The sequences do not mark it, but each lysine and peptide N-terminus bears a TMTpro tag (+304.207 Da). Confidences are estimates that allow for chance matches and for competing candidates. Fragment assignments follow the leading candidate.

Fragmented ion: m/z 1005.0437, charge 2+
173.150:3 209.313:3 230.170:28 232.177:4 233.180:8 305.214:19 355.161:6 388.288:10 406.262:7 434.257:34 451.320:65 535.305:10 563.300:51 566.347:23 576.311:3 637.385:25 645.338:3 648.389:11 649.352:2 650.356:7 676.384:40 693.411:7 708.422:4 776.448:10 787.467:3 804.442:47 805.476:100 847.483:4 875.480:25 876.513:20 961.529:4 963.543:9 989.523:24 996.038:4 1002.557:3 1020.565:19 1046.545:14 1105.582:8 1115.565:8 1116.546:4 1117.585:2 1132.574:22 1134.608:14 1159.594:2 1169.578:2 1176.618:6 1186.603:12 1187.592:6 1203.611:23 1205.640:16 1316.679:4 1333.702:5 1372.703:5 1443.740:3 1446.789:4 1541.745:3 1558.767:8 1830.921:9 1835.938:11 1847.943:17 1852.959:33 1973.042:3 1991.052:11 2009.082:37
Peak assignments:
mz,ion
451.320,y1 +K
566.347,y2 +D
637.385,y3 +A
708.422,y4 +A
805.476,y5 +P
876.513,y6 +A
963.543,y7 +S
1020.565,y8 +G
1134.608,y9 +N
1205.640,y10 +A
1333.702,y11 +Q
1446.789,y12 +L
434.257,b1 +E
563.300,b2 +E
676.384,b3 +L
804.442,b4 +Q
875.480,b5 +A
989.523,b6 +N
1046.545,b7 +G
1372.703,b11
1443.740,b12 +A
1558.767,b13 +D
787.467,y5-H2O
1002.557,y8-H2O
1117.585,y9-NH3
1316.679,y11-NH3
1115.565,b8-H2O
1116.546,b8-NH3
1186.603,b9-H2O
1187.592,b9-NH3
1541.745,b13-NH3
406.262,a1
535.305,a2
648.389,a3
776.448,a4
847.483,a5
961.529,a6
996.038,prec-H2O++
2009.082,prec
355.161,PAAD internal
305.214,cleaved tag
Proposed sequence: EELQANGSAPAADK
ID confidence: very strong, 99%
Mods: only the fixed ones | Theoretical neutral mass: 2008.0722 Da | Precursor error: +0.3 ppm | Share of listed intensity explained: 76% | Bonds covered: 13 of 13 | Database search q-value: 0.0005 | Observed mass: 2008.073 Da | Stretches of unproven order: none

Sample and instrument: Taxon: Homo sapiens. Enzyme used for proteolysis: trypsin. Instrument used: Q Exactive HF-X. The software merged each recognised isotope cluster into one peak at charge 1.